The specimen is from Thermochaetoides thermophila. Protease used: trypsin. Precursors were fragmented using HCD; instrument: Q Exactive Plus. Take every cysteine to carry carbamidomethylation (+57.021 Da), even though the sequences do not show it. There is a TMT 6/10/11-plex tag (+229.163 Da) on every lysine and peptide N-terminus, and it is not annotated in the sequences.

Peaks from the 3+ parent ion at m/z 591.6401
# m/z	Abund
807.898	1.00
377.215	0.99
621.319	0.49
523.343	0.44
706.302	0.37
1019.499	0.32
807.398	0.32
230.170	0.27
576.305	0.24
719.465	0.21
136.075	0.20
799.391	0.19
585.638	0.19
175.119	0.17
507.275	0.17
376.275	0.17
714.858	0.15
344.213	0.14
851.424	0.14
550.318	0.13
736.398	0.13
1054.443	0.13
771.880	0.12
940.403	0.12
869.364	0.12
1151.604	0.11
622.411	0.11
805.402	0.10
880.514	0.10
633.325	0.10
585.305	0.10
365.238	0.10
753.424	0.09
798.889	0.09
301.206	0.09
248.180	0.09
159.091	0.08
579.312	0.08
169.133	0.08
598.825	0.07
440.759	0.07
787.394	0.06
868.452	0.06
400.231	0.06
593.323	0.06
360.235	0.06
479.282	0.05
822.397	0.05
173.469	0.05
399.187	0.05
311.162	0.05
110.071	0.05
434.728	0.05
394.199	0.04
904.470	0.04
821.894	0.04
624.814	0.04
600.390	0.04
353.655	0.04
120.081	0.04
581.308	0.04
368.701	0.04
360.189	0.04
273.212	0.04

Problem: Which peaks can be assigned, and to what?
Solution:
  376.275 y1 +K
  523.343 y2 +F
  622.411 y3 +V
  719.465 y4 +P
  360.235 y4^2
  706.302 b4
  869.364 b5 +Y
  940.403 b6 +A
  1054.443 b7 +N
  585.638 p-H2O^3
  120.081 immonium F
  136.075 immonium Y
  230.170 intact tag

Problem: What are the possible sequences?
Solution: SCNDYANPVFK
Assignment confidence: 99%

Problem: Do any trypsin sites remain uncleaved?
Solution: None.